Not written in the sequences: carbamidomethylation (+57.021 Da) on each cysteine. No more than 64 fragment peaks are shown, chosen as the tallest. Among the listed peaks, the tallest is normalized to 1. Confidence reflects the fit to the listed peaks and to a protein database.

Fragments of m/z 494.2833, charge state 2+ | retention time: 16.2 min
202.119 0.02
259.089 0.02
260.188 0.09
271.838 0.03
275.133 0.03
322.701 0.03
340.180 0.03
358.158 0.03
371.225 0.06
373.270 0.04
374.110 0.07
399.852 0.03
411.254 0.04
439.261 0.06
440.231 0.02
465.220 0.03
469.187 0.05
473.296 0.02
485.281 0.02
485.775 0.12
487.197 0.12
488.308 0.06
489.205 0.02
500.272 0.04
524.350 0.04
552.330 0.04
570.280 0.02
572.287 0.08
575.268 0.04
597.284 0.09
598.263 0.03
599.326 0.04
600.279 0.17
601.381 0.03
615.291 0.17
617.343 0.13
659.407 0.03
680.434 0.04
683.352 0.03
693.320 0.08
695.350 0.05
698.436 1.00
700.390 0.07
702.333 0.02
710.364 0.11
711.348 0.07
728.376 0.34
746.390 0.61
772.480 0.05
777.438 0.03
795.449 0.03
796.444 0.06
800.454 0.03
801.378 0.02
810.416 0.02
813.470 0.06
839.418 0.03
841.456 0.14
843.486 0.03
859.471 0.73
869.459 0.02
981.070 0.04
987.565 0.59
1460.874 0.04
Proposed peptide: KLEEDLLK
Conf.: 0.99
Alternatives: none
Calculated mass: 986.5648 Da
Mass error: -12.9 ppm
Share of listed intensity explained: 56%
Protein: DUF4045 domain-containing protein (PDIGIT_LOCUS9538, A0A9W4XLJ8)
Protein positions: 29-36
Taxon: Periconia digitata
Ion assignments: 488.31 (y4), 617.34 (y5), 746.39 (y6), 859.47 (y7), 371.23 (b3), 500.27 (b4), 615.29 (b5), 728.38 (b6), 841.46 (b7), 599.33 (y5-H2O), 597.28 (b5-H2O), 598.26 (b5-NH3), 710.36 (b6-H2O), 711.35 (b6-NH3), 813.47 (a7), 485.28 (p-H2O++), 485.78 (p-NH3++), 987.57 (p), 259.09 (int EE), 358.16 (int EDL), 487.20 (int LEED)

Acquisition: The sample analysed here came from Periconia digitata. Experimental condition: strain: Y3 (CNCM I-4278); material: mycelium. Peptides were produced with trypsin as the protease. The experiment used timsTOF Pro as its mass spectrometer.